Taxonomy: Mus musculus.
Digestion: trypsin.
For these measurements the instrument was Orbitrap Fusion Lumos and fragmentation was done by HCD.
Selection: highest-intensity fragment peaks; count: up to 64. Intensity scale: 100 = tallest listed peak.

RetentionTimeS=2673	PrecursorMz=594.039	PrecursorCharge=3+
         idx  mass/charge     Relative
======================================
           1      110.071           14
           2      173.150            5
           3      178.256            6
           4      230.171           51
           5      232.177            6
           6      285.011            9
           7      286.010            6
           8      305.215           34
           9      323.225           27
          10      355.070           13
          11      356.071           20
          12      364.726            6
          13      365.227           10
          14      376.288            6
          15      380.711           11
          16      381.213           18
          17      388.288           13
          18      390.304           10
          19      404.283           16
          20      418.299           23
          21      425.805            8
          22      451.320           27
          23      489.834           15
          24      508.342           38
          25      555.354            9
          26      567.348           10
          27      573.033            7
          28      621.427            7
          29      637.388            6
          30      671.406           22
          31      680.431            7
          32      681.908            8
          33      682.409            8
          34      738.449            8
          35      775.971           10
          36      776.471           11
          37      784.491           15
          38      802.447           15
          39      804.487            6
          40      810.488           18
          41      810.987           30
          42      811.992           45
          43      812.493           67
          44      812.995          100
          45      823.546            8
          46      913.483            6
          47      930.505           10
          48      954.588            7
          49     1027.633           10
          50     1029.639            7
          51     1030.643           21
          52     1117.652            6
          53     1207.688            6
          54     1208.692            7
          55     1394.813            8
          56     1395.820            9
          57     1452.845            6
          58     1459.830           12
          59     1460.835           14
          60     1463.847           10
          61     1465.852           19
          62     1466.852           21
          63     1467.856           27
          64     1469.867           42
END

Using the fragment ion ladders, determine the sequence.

Precursor at m/z 594.039 and 3+, hence neutral mass 1779.095 Da.

y ladder from the C-terminus, baseline water + proton = 19.018:
y1 451.320: +432.302 = K(+304.21)
y2 508.342: +57.022 = G
y3 671.406: +163.064 = Y
y4 802.447: +131.041 = M
y5 930.505: +128.058 = Q
Interval from the last y ion to the full peptide (MH+): 849.60 = possibly K(+304.21) + L/I, after taking off the terminal +304.21 (order not shown)

So far the sequence reads <gap 849.60>QMYGK[+304.2071], with masses in place of the unread parts.

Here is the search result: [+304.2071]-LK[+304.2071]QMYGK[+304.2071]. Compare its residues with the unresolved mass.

[+304.2071]-LK[+304.2071] weighs 849.593, for the gap of 849.60.
Total: 1779.090 Da calculated, 1779.095 Da from the precursor.

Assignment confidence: 99%
Labelled peaks: intact tag at 305.215 | a1 at 390.304 | b1 at 418.299 | b2^2 at 425.805 | y1 at 451.320 | b3^2 at 489.834 | y2 at 508.342 | b4^2 at 555.354 | y3 at 671.406 | y6^2 at 681.908 | y6^2 iso1 at 682.409 | y4 at 802.447 | y5-17 at 913.483 | y5 at 930.505